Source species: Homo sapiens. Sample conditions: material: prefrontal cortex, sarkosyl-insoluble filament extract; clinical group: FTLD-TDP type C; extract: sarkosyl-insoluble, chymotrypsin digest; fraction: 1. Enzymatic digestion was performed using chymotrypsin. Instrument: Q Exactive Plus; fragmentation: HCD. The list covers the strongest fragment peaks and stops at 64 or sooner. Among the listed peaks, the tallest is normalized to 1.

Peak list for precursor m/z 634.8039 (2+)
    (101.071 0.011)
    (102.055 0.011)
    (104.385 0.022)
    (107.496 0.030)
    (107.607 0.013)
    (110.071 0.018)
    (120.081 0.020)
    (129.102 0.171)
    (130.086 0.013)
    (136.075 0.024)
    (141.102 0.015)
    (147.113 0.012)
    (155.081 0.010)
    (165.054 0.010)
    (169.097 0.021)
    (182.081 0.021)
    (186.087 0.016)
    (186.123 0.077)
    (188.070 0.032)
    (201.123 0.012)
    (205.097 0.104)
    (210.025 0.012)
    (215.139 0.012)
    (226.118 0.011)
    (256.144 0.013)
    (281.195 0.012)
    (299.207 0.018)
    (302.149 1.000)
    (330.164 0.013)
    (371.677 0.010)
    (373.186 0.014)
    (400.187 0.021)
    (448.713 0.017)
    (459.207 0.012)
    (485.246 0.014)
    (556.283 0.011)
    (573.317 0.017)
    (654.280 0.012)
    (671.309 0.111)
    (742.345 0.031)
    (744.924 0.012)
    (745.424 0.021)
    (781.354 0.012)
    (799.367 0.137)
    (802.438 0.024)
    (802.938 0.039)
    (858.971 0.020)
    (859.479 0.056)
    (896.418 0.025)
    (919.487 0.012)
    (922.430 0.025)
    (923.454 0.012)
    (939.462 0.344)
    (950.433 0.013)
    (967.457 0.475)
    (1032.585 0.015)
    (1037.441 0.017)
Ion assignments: 205.097 (y1), 302.149 (y2), 373.186 (y3), 485.246 (b4), 556.283 (b5), 671.309 (b6), 742.345 (b7), 371.677 (b7++), 799.367 (b8), 400.187 (b8++), 896.418 (b9), 448.713 (b9++), 967.457 (b10), 654.280 (b6-NH3), 781.354 (b8-H2O), 950.433 (b10-NH3), 939.462 (a10), 141.102 (PA-CO internal), 155.081 (GP internal), 169.097 (PA internal), 226.118 (AGP internal), 101.071 (immonium Q), 102.055 (immonium E)
Proposed peptide: RAQEADAGPAPW (confident, 99%)
Modifications: none
Chemical formula: C55H81N17O18
Calculated monoisotopic mass: 1267.5945 Da
Precursor mass error: -1.0 ppm
Explained intensity: 74%
Cleavages seen: 8 of 11
From protein: Rab11 family-interacting protein 5 (RAB11FIP5, Q9BXF6)
Position in protein: 87-98